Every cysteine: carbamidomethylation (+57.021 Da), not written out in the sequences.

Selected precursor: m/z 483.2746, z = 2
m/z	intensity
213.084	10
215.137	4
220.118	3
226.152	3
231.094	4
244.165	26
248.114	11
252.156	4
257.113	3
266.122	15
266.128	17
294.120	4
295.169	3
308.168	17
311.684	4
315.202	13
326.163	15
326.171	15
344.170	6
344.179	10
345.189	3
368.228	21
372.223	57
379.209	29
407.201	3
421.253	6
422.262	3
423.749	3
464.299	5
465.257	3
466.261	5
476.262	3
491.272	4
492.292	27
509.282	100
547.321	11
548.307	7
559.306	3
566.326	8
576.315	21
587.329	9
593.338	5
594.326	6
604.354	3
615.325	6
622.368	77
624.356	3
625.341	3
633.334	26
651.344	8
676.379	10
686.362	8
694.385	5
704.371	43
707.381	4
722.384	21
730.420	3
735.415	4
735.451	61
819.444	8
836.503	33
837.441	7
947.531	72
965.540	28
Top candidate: ETLLHGAPK (confidence 0.50); alternatively ETILHGAPK (confidence 0.50)
Observed mass: 964.535 Da
Labelled peaks (first sequence):
  244.17 y2 +PK
  315.20 y3 +A
  372.22 y4 +G
  509.28 y5 +H
  622.37 y6 +L
  311.68 y6++
  735.45 y7 +L
  368.23 y7++
  836.50 y8 +T
  231.09 b2 +ET
  344.18 b3 +L
  594.33 b5 +LH
  651.34 b6 +G
  326.17 b6++
  722.38 b7 +A
  819.44 b8 +P
  226.15 y2-H2O
  213.08 b2-H2O
  576.32 b5-H2O
  633.33 b6-H2O
  704.37 b7-H2O
  566.33 a5
  694.39 a7
  965.54 p
  215.14 int(TL)
  266.12 int(HGA)
  379.21 int(LHGA)
  421.25 int(LLHG)

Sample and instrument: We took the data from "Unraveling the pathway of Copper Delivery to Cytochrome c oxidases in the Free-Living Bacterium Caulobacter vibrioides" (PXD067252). The specimen is from Caulobacter vibrioides NA1000. The study examines how Caulobacter vibrioides delivers copper to its aa3-type and cbb3-type cytochrome c oxidases, including the roles of the FixI ATPase, the PccA chaperone, CtaG and the outer membrane receptor TccA. Label-free proteomics compared whole-cell proteomes of wild type and Cu-trafficking or oxidase mutants, and of cells grown aerobically or microaerobically in PYE medium. Experimental condition: strain: NA1000; material: whole cells. Cleaved with trypsin. These spectra were measured on timsTOF Pro.